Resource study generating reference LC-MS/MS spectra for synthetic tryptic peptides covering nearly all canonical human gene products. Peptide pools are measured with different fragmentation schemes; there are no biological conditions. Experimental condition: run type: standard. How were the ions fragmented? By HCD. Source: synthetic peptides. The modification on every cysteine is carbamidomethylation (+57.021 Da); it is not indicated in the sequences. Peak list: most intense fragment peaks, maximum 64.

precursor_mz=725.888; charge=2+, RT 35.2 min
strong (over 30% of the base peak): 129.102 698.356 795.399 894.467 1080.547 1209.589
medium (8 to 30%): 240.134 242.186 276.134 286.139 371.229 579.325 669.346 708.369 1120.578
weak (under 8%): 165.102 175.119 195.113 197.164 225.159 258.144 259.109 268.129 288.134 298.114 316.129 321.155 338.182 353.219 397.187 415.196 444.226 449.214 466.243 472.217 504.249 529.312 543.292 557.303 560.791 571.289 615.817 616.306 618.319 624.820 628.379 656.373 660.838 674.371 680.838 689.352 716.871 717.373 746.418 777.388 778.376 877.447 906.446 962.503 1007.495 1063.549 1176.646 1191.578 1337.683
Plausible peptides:
- IKEWVSELQYR (confident)
Intensity explained: 66% | Bonds covered: 10 of 10 | Neutral mass: 1449.761 Da | Stretches of unproven order: none
Explained peaks:
* 175.119 = y1
* 338.182 = y2
* 466.243 = y3
* 579.325 = y4
* 708.369 = y5
* 795.399 = y6
* 894.467 = y7
* 1080.547 = y8
* 1209.589 = y9
* 1337.683 = y10
* 669.346 = y10^2
* 242.186 = b2
* 371.229 = b3
* 557.303 = b4
* 656.373 = b5
* 321.155 = y2-NH3
* 449.214 = y3-NH3
* 777.388 = y6-H2O
* 778.376 = y6-NH3
* 877.447 = y7-NH3
* 1191.578 = y9-H2O
* 660.838 = y10-NH3^2
* 225.159 = b2-NH3
* 353.219 = b3-H2O
* 529.312 = a4
* 628.379 = a5
* 717.373 = parent-NH3^2
* 240.134 = int KE-H2O
* 258.144 = int KE
* 288.134 = int EW-CO
* 316.129 = int EW
* 397.187 = int EWV-H2O
* 415.196 = int EWV
* 444.226 = int KEW
* 543.292 = int KEWV